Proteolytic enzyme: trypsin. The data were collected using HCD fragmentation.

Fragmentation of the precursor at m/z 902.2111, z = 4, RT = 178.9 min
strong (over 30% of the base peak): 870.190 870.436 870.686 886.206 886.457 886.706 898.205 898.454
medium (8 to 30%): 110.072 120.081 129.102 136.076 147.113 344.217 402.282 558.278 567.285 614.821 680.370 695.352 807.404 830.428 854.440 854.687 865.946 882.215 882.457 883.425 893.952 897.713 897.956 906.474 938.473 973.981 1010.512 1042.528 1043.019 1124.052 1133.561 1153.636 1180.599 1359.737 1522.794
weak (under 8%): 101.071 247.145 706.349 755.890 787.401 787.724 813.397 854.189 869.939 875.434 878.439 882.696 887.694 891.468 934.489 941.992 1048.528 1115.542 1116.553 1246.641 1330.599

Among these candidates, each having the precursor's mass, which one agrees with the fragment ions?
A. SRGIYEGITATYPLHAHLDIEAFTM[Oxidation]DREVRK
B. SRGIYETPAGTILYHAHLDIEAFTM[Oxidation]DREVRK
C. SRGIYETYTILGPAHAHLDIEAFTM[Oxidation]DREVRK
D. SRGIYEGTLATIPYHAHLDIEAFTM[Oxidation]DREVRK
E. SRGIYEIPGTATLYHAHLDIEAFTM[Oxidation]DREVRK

Choose B, SRGIYETPAGTILYHAHLDIEAFTM[Oxidation]DREVRK. Ion matches (b and y): 18 for A, 27 for B, 19 for C, 21 for D and 25 for E.

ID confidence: 99%
What each peak is: {"Imm-H": 110.07, "Imm-F": 120.08, "y1-H2O": 129.10, "Imm-Y": 136.08, "y1": 147.11, "y5++": 344.22, "y3": 402.28, "b11-H2O++": 558.28, "b11++": 567.29, "b12-H2O++": 614.82, "b13++": 680.37, "y17+++": 695.35, "b6": 706.35, "y12++": 755.89, "y19+++": 787.40, "b7": 807.40, "y13++": 813.40, "b15++": 830.43, "b16++": 865.95, "y14++": 869.94, "prec-CH4SO++++": 886.21, "b24+++": 886.46, "prec-H2O++++": 897.71, "prec-NH3++++": 897.96, "prec-NH3++++ iso1": 898.21, "prec-NH3++++ iso2": 898.45, "y15-CH4SO++": 906.47, "b17++": 934.49, "y15++": 938.47, "y16-CH4SO++": 941.99, "y16++": 973.98, "y26+++": 1010.51, "y17++": 1042.53, "b19++": 1048.53, "b11-H2O": 1115.54, "b11-NH3": 1116.55, "y18++": 1124.05, "b11": 1133.56, "y19++": 1180.60, "b12": 1246.64, "b13": 1359.74, "b14": 1522.79}